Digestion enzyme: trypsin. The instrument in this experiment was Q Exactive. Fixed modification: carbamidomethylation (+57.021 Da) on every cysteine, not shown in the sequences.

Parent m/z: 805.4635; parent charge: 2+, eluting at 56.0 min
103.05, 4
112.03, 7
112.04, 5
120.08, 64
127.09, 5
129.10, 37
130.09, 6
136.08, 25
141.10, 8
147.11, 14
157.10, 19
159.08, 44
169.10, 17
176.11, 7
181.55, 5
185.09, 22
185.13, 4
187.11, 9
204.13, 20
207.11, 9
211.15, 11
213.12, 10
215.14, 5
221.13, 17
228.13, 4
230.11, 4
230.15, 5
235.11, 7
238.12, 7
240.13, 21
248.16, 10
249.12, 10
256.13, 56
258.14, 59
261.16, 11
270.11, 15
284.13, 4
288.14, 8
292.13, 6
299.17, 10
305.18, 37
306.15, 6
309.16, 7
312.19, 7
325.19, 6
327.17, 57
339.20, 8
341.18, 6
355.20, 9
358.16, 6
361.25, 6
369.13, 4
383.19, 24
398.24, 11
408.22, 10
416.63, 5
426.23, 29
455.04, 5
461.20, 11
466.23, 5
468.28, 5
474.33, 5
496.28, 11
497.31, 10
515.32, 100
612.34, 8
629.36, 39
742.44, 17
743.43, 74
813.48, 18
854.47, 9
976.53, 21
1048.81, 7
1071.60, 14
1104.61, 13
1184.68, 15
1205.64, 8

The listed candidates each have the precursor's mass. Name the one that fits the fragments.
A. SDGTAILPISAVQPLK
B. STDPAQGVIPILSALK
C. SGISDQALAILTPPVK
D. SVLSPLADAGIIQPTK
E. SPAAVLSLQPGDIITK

Which one? E, SPAAVLSLQPGDIITK. Matches (b and y ions) = 2 for A, 1 for B, 2 for C, 4 for D and 11 for E.

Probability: 99%
Fragment annotation: {"y1-H2O": 129.10, "y1-NH3": 130.09, "y1": 147.11, "a2": 157.10, "b2": 185.09, "a3": 228.13, "y2-H2O": 230.15, "b3-H2O": 238.12, "PAA internal": 240.13, "y2": 248.16, "b3": 256.13, "PGD internal": 270.11, "a4": 299.17, "b4-H2O": 309.16, "b4": 327.17, "LQP internal": 339.20, "y3": 361.25, "PGDI internal": 383.19, "a5": 398.24, "b5-H2O": 408.22, "b5": 426.23, "y4": 474.33, "PGDII internal": 496.28, "y6-NH3": 629.36, "y7": 743.43, "y8-NH3": 854.47, "y10": 1071.60, "y11": 1184.68}
Likely also present: TGVFTGAYAINPLTGK, charge 2, m/z 805.43; its peaks: b2 159.08, y2 204.13, b3 258.14, y3 305.18, y5 515.32, y7 742.44, y8 813.48, y11 1104.61